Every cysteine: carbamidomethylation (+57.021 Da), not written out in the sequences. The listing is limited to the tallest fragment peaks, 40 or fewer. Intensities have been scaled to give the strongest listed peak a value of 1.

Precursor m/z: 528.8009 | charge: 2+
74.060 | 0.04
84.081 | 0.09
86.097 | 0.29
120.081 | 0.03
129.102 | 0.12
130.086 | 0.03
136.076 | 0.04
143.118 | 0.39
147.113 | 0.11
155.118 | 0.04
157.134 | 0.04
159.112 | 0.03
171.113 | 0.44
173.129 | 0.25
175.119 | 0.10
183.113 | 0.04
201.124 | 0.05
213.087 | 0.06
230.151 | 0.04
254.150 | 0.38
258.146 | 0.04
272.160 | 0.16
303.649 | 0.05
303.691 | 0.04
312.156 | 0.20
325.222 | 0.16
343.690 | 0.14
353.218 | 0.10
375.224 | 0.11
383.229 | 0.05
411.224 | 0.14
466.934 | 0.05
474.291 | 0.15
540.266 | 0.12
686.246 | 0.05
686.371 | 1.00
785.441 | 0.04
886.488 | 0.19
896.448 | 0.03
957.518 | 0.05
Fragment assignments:
* 147.113 = y1
* 375.224 = y3
* 474.291 = y4
* 686.371 = y6
* 343.690 = y6^2+
* 785.441 = y7
* 886.488 = y8
* 957.518 = y9
* 171.113 = b2
* 272.160 = b3
* 129.102 = y1-H2O
* 130.086 = y1-NH3
* 258.146 = y2-H2O
* 254.150 = b3-H2O
* 353.218 = b4-H2O
* 143.118 = a2
* 173.129 = internal-TV-CO
* 183.113 = internal-TV-H2O
* 201.124 = internal-TV
* 213.087 = internal-PD
* 312.156 = internal-VPD
* 411.224 = internal-VPDV
* 540.266 = internal-PDVVE
* 74.060 = imm. T
* 84.081 = imm. K-NH3
Peptide matches:
#1 VATVPDVVEK [near certain, 99%]
Elemental formula: C47H81N11O16 | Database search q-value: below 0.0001 | Precursor neutral mass: 1055.587 Da | Residues whose order the peaks leave open: P5-D6, V8-E9

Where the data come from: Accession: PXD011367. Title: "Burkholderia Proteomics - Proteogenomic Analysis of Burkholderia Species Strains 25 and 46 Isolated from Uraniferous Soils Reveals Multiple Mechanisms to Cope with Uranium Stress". The sample was sourced from Burkholderia sp. H5.7(2011). Sample details: strain: SRS-46; genome: SAMN08567954; material: cells; treatment: uranyl nitrate; dose: 1000 µM uranium; time: 1 day; medium: 4 M medium with 0.04% yeast extract. enzyme=trypsin. The data come from Q Exactive.